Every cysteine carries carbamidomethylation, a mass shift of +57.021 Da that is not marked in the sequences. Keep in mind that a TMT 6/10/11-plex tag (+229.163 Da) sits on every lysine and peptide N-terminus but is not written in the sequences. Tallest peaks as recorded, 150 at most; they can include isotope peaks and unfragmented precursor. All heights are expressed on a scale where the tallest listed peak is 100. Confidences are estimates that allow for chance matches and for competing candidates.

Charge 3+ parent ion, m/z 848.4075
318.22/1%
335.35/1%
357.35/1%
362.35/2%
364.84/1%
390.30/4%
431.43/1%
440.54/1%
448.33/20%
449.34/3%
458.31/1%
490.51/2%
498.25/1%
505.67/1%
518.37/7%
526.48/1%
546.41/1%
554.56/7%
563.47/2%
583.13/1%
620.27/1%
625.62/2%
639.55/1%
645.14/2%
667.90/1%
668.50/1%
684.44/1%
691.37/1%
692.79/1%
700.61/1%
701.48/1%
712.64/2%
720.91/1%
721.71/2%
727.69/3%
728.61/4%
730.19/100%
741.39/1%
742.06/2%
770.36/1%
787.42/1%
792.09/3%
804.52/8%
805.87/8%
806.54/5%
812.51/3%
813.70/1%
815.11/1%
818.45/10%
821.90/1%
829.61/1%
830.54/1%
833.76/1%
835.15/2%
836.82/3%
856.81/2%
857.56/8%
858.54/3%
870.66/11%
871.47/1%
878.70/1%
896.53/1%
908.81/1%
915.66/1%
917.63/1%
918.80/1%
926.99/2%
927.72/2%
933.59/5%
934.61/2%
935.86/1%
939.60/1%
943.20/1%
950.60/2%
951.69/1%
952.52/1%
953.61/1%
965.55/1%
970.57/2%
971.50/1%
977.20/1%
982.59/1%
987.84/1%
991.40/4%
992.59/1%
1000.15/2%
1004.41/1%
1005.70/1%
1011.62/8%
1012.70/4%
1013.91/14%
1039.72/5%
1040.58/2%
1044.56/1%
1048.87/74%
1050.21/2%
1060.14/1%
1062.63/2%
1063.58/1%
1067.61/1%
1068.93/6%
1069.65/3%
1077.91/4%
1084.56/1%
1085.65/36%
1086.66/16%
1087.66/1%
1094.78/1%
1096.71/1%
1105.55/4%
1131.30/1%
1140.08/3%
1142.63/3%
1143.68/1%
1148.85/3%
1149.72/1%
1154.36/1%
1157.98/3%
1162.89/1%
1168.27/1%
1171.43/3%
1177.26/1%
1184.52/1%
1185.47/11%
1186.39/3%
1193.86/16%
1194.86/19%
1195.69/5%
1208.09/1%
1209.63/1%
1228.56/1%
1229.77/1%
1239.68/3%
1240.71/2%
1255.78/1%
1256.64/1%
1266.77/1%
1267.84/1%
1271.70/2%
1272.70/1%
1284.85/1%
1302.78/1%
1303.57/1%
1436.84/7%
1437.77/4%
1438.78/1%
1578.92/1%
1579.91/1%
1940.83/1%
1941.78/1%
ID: CQPLELDGLGFEELQDLCR + a sodium ion in place of a proton (+21.982 Da) (site open)
Match confidence: 90%
Protein match: Troponin I, cardiac muscle (Tnni3, P48787)
Protein positions: 81-99
Species: Mus musculus
Measured neutral mass: 2542.201 Da
Fragment matches: 730.19 (y(12)^2), 1048.87 (b(16)^2), 1085.65 (b(7)), 448.33 (y(3)), 1086.66 (b(7)+i), 1013.91 (y(17)^2), 870.66 (b(13)^2), 1185.47 (b(18)^2), 857.56 (b(5)), 804.52 (y(6)), 518.37 (b(2)), 933.59 (y(7)), 1039.72 (b(16)-H2O^2), 728.61 (b(4)), 390.30 (b(1)), 1142.63 (b(8)), 858.54 (b(5)+i), 449.34 (y(3)+i), 835.15 (y(14)-H2O^2), 934.61 (y(7)+i), 1143.68 (b(8)+i)

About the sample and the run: The specimen is from Mus musculus. Whole hearts lysed in SDS buffer, reduced/alkylated, methanol/chloroform precipitated, Lys-C/trypsin digested, TMT 10-plex labelled, basic reversed-phase fractionated into 24 fractions, LC-MS/MS on Orbitrap Fusion. Conditions of this sample: strain: Diversity Outbred; material: heart; mixed in run: 10 mice of ages 6, 12 and 18 months, both sexes. Proteolytic enzyme: trypsin. Fragment spectra were generated by CID and measured on Orbitrap Fusion. Fragment m/z values are accurate only to about 0.5.